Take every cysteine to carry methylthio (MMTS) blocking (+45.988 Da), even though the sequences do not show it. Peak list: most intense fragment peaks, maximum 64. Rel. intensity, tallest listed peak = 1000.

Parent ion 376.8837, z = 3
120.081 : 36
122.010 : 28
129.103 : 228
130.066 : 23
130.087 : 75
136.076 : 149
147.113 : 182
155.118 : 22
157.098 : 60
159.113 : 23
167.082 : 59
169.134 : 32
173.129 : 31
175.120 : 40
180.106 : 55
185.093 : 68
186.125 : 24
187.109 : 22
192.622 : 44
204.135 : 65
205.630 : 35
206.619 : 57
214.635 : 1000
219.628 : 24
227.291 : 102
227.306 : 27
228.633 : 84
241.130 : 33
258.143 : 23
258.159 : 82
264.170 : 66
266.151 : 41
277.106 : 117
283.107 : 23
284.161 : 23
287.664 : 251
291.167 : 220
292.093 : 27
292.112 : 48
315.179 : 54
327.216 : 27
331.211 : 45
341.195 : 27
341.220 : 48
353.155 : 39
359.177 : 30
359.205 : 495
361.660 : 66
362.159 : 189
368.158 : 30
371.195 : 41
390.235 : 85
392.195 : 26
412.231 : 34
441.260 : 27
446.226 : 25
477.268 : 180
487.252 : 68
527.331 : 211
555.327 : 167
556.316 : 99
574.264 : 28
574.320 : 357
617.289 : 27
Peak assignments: 129.103 is y1-H2O, 130.087 is y1-NH3, 147.113 is y1, 157.098 is int(PS-CO), 167.082 is int(PS-H2O), 180.106 is b3 2+, 185.093 is int(PS), 186.125 is y2-H2O, 187.109 is y2-NH3, 204.135 is y2, 219.628 is b4-H2O 2+, 228.633 is b4 2+, 241.130 is b2-NH3, 258.159 is b2, 266.151 is int(VPS-H2O), 284.161 is int(VPS), 287.664 is y6 2+, 291.167 is y3, 331.211 is a3, 341.195 is b3-H2O, 359.205 is b3, 371.195 is int(PSVS), 390.235 is y4, 477.268 is y5, 527.331 is a5, 555.327 is b5, 556.316 is y6-H2O, 574.320 is y6
Rank 1: TRTPVPSVSGK
Conf.: 0.99
Intensity explained: 55%; Cleavages seen: 9 of 10; Observed mass: 1127.629 Da; Stretches of unproven order: T1-R2

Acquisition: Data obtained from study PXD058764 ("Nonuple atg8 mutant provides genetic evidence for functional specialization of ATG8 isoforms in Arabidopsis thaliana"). Sample origin: Arabidopsis thaliana. The sample: strain: Col-0; material: seedlings, 7-day-old; extract: streptavidin pull-down of biotinylated proteins, on-bead trypsin digest. The peptides come from proteins digested with trypsin. Mass spectrometer Orbitrap Exploris 480, fragmentation HCD.